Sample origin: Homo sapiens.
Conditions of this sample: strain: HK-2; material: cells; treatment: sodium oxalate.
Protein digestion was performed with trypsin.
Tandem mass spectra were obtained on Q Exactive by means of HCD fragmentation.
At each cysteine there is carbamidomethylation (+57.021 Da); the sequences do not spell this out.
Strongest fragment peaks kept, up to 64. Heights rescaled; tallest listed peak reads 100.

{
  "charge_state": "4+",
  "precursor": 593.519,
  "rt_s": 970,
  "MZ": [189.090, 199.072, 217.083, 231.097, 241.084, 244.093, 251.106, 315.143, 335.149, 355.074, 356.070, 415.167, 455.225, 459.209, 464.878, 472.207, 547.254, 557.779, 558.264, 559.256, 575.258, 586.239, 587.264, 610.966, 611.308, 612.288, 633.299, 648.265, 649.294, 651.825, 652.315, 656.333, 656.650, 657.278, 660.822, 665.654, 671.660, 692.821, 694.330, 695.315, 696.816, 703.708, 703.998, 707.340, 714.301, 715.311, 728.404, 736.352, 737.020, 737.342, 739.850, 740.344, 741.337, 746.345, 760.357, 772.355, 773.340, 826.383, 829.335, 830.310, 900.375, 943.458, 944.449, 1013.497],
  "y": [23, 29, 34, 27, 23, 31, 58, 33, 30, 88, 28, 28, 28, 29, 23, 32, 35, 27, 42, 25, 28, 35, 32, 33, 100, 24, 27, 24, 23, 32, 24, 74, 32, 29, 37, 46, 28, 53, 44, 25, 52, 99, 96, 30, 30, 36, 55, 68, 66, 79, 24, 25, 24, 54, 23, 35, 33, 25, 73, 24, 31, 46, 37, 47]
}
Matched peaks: 459.209: y3 +HM[+15.9949]R, 547.254: y9^2+, 649.294: y11^2+ +GF, 692.821: y12^2+ +S, 586.239: b7, 657.278: b8 +A, 714.301: b9 +G, 829.335: b10 +D, 415.167: b10^2+, 900.375: b11 +A, 612.288: y10-NH3^2+, 660.822: y12-CH4SO^2+
Top candidate: GGHGYGGAGDASSGFHGGHFVHM[+15.9949]R, highly likely, 90%
Modifications: oxidation on M23
Chemical formula: C101H139N35O31S
Cleavages seen: 9 of 23
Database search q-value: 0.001
Source protein: Heterogeneous nuclear ribonucleoprotein H3 (HNRNPH3, P31942)
Species: Homo sapiens
Measured neutral mass: 2370.047 Da